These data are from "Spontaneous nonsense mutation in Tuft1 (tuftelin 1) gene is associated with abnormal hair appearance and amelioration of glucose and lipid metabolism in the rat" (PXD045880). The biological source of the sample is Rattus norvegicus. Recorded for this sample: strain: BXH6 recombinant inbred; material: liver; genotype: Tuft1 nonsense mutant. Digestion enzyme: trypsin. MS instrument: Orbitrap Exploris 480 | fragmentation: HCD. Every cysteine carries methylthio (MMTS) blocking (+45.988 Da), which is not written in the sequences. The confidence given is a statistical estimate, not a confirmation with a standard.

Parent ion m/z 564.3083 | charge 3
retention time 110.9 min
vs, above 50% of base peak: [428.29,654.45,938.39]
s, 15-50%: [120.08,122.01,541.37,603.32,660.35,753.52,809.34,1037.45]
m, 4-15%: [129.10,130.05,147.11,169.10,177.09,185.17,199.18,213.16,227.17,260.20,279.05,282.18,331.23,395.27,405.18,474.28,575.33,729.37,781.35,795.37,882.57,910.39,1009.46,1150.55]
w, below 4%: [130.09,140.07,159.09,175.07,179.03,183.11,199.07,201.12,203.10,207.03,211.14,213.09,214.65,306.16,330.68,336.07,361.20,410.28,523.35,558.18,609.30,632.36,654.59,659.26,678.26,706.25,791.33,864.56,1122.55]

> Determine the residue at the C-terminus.
K, that is, lysine.

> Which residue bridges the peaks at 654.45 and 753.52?
Gap 99.07: valine (V), residue mass 99.07.

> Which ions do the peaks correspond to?
- y1+, 147.11
- y2+, 260.20
- y3+, 331.23
- y4+, 428.29
- y4++, 214.65
- y5+, 541.37
- y6+, 654.45
- y7+, 753.52
- y8+, 882.57
- b3+, 361.20
- b4+, 474.28
- b5+, 603.32
- b6+, 660.35
- b6++, 330.68
- b7+, 809.34
- b7++, 405.18
- b8+, 938.39
- b9+, 1037.45
- b10+, 1150.55
- y1-H2O+, 129.10
- y1-NH3+, 130.09
- y8-H2O+, 864.56
- b7-H2O+, 791.33
- a5+, 575.33
- a6+, 632.36
- a7+, 781.35
- a8+, 910.39
- a9+, 1009.46
- internal PA, 169.10
- internal GC-CO, 179.03
- internal VL-CO, 185.17
- internal LI-CO, 199.18
- internal GC, 207.03
- internal IP, 211.14
- internal VL, 213.16
- internal LI, 227.17
- internal CE, 279.05
- internal IPA, 282.18
- internal EGC, 336.07
- internal LIPA, 395.27
- Imm-F, 120.08

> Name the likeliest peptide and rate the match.
1) RFGLEGCEVLIPALK [firm, 99%]

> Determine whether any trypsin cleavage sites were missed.
The sequence shows 1: after R1.

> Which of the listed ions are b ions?
b3, b4, b5, b6, b7, b8, b9 and b10.

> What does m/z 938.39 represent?
Assignment for m/z 938.39: b8+, i.e. the first 8 residues (RFGLEGCE), charge 1+.